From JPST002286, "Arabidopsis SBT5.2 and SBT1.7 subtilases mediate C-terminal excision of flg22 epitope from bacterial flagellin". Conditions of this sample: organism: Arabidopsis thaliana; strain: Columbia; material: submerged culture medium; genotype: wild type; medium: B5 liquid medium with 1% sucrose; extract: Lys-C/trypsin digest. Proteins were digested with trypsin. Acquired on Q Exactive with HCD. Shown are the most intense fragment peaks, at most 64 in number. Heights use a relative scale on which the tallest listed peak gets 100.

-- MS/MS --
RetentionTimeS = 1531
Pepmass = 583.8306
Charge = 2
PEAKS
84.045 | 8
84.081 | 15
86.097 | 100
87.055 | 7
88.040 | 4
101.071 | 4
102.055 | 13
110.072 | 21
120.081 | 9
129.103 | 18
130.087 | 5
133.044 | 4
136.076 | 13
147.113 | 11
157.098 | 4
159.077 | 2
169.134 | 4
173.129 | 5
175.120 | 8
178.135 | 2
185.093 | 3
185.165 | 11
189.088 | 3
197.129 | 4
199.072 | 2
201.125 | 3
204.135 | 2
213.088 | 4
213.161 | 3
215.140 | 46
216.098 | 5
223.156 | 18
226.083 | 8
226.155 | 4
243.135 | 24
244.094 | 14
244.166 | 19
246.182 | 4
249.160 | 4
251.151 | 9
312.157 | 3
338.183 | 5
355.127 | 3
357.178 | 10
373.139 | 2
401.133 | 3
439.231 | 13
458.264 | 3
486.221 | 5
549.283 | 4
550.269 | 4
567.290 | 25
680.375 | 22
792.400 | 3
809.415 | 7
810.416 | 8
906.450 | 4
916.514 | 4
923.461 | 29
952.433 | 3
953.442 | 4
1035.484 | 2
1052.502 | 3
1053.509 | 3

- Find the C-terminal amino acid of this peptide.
  Lysine [K].

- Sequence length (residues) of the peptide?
  Residue count: 11.

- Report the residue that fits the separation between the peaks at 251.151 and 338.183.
  Taking the difference yields 87.032, in agreement with serine (S), residue mass 87.032.

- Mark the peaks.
  84.081 [imm K-NH3]; 86.097 [imm L/I]; 87.055 [imm N]; 110.072 [imm H]; 129.103 [y1-H2O]; 130.087 [y1-NH3]; 147.113 [y1]; 223.156 [a2]; 226.155 [y2-H2O]; 244.166 [y2]; 249.160 [y5-H2O^2]; 251.151 [b2]; 338.183 [b3]; 792.400 [b8-H2O]; 810.416 [b8]; 916.514 [y9]

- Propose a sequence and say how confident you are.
  HISNSLSALPK
Probability correct: 0.99

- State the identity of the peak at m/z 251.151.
  mz=251.151; ion=b2; description=the first 2 residues (HI), charge 1+

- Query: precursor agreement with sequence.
  +1.0 ppm, based on a calculated m/z of 583.8300.

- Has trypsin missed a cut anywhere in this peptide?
  Count: 0.

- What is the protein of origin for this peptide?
  Probable pectinesterase/pectinesterase inhibitor 12 (PME12, O48711, Arabidopsis thaliana), residues 178 to 188 (other genes whose proteins hold it: 4).